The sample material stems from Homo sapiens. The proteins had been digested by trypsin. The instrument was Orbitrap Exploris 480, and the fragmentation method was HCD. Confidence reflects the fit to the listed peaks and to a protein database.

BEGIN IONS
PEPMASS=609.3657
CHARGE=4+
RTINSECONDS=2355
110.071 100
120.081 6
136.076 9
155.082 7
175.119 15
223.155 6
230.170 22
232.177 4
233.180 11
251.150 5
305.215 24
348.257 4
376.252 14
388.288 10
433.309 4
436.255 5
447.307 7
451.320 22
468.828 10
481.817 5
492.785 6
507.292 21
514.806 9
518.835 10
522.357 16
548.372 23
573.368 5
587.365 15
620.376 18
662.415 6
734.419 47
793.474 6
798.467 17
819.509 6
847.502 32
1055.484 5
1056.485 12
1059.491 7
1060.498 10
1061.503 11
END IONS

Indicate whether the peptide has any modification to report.
Modified: yes (a TMTpro tag on the N-terminus, a TMTpro tag on K9 and a TMTpro tag on K13).

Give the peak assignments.
y1 +K(tmtpro) 451.320; y2 +P 548.372; y3 +N 662.415; b1 +(tmtpro)-A 376.252; b2 +M 507.292; b3 +I 620.376; b4 +N 734.419; b5 +L 847.502; b6²⁺ +H 492.785; y1-H2O 433.309; a1 348.257; a5 819.509; internal LH-CO 223.155; internal LH 251.150; Imm-H 110.071; cleaved tag 305.215

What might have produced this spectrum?
(tmtpro)-AMINLHIQK(tmtpro)DNPK(tmtpro)
Est. probability: 0.99

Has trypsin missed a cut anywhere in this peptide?
Cleavage was missed after K9, for a total of 1.

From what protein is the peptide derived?
CDGSH iron-sulfur domain-containing protein 1 (CISD1, Q9NZ45), residues 43 to 55.